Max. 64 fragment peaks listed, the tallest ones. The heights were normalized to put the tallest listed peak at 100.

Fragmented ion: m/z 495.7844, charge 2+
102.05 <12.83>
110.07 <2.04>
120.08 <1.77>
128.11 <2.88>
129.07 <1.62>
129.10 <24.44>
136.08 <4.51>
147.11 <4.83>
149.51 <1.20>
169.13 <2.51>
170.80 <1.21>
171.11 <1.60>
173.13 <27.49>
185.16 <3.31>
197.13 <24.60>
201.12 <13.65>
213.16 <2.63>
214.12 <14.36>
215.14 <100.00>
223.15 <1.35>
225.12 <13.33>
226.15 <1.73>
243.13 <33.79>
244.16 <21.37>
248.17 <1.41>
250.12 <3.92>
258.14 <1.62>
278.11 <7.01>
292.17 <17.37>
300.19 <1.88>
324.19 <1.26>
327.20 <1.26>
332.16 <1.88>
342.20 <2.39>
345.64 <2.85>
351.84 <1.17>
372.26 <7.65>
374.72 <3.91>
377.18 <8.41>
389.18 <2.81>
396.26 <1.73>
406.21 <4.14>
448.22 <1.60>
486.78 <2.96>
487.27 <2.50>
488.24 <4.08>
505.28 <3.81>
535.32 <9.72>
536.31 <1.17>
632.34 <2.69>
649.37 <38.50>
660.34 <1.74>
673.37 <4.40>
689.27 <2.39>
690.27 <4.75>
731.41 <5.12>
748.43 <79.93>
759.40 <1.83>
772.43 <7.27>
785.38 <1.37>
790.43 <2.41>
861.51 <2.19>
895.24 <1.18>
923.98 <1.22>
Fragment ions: 147.11 (y1 +K), 244.16 (y2 +P), 372.26 (y3 +K), 535.32 (y4 +Y), 649.37 (y5 +N), 748.43 (y6 +V), 374.72 (y6^2), 861.51 (y7 +I), 243.13 (b2 +(ac)-SI), 342.20 (b3 +V), 129.10 (y1-H2O), 226.15 (y2-H2O), 632.34 (y5-NH3), 731.41 (y6-NH3), 225.12 (b2-H2O), 324.19 (b3-H2O), 102.05 (a1), 215.14 (a2), 486.78 (prec-H2O^2), 487.27 (prec-NH3^2), 185.16 (internal IV-CO), 213.16 (internal IV), 214.12 (internal VN), 250.12 (internal NY-CO), 278.11 (internal NY), 292.17 (internal YK), 327.20 (internal IVN), 377.18 (internal VNY), 406.21 (internal NYK), 505.28 (internal VNYK), 136.08 (Imm-Y)
Peptide: (ac)-SIVNYKPK - almost certain
PTMs: acetylation on the N-terminus | Explained intensity: 77% | Species: Homo sapiens | Neutral mass: 989.554 Da | Order not shown by the fragments: none

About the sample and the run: The specimen is from Homo sapiens. Proteins were digested with trypsin. Ions fragmented via HCD.